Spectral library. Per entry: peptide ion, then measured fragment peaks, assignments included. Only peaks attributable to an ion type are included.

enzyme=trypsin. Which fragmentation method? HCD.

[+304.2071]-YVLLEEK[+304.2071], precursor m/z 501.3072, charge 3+
102.054 90 Imm-E
226.162 80 y1^2+
305.212 176 tag ion
440.279 34 a1
451.317 590 y1
468.274 335 b1
539.347 45 a2
562.348 87 y2-H2O
567.342 813 b2
580.359 406 y2
652.432 35 a3
680.425 999 b3
691.389 163 y3-H2O
709.400 298 y3
793.509 221 b4
822.484 77 y4
Confidence: almost certain, 99%